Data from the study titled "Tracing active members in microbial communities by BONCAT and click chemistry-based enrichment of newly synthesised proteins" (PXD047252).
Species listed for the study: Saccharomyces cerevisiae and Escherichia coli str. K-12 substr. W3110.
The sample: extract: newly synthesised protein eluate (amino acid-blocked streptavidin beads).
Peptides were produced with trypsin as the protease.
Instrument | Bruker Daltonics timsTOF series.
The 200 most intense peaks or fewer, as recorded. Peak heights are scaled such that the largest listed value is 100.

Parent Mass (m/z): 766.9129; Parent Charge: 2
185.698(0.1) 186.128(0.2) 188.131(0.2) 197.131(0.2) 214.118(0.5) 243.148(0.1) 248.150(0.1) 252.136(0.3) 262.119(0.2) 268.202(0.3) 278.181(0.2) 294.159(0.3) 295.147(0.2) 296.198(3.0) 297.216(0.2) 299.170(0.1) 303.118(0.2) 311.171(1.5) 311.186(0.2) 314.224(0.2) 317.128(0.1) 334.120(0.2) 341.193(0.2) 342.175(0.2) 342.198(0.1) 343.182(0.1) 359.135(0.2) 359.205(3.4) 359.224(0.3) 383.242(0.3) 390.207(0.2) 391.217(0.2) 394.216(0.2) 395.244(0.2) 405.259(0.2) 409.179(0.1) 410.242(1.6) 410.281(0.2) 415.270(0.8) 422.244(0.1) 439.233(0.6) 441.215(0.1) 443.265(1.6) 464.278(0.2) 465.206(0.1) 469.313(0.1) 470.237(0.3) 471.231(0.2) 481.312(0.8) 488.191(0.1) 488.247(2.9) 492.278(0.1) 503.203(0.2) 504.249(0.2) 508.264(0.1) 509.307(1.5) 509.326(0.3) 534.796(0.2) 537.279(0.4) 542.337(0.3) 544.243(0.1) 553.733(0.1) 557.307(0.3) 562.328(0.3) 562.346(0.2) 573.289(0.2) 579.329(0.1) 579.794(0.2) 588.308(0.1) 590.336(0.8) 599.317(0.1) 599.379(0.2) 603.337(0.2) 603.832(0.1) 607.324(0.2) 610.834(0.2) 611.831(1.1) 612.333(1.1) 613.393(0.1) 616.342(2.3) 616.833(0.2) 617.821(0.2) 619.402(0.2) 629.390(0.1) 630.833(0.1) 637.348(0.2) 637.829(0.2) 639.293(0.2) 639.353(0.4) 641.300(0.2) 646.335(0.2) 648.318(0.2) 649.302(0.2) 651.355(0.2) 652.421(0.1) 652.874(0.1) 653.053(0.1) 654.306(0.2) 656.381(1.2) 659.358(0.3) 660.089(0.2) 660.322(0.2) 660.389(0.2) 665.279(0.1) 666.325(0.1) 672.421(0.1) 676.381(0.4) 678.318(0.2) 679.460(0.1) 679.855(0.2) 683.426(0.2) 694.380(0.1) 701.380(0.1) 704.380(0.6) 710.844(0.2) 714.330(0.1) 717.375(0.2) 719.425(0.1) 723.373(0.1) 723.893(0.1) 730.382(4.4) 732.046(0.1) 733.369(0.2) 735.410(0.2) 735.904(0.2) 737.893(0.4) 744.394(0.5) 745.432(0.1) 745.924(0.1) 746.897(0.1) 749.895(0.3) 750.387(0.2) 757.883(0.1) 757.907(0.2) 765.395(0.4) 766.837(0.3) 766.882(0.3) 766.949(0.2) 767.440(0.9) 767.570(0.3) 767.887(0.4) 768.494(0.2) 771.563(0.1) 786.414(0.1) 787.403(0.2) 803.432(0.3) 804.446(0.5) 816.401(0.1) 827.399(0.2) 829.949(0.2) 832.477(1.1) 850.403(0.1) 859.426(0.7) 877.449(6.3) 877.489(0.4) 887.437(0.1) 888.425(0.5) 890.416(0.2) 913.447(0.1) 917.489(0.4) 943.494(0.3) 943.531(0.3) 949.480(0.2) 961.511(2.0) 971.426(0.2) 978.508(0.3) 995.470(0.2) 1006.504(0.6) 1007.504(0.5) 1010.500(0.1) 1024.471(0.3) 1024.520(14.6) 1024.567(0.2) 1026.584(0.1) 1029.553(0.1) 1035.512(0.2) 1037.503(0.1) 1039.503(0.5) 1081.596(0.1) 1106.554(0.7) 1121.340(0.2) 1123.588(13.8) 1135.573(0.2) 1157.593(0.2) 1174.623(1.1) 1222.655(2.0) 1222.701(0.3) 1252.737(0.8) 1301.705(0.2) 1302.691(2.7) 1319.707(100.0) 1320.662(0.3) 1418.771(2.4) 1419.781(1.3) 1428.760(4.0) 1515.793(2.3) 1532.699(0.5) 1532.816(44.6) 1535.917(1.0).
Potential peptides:
  NVPVVFFNKEPSR | 0.99
Mods: none
Chemical formula: C71H109N19O19
Calculated monoisotopic mass: 1531.8147 Da
Precursor mass error: -2.3 ppm
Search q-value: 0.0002
Source protein: D-galactose/methyl-galactoside binding periplasmic protein MglB (mglB, P0AEE5)
Residues: 107-119
Neutral mass: 1531.811 Da
Residues whose order the peaks leave open: P11-S12
Annotated peaks: 214.118 is b2, 262.119 is int. FN, 296.198 is int. VPV, 311.171 is b3, 341.193 is y3-18, 342.175 is y3-17, 359.205 is y3, 410.242 is b4, 439.233 is y7^2+, 443.265 is int. PVVF, 470.237 is y4-18, 481.312 is a5, 488.247 is y4, 492.278 is b5-17, 504.249 is y8-17^2+, 509.307 is b5, 537.279 is int. FFNK, 590.336 is int. PVVFF, 599.317 is y5-17, 611.831 is y10^2+, 612.333 is y10^2+ isotope, 616.342 is y5, 639.353 is b6-17, 651.355 is y11-18^2+, 656.381 is b6, 679.855 is b12^2+, 701.380 is y12-17^2+, 704.380 is int. PVVFFN, 730.382 is y6, 757.907 is prec-18^2+, 786.414 is b7-17, 877.449 is y7, 917.489 is b8, 1006.504 is y8-18, 1007.504 is y8-18 isotope, 1024.520 is y8, 1106.554 is y9-17, 1123.588 is y9, 1157.593 is b10-17, 1174.623 is b10, 1222.655 is y10, 1301.705 is y11-18, 1302.691 is y11-17, 1319.707 is y11, 1418.771 is y12, 1419.781 is y12 isotope, 1532.816 is prec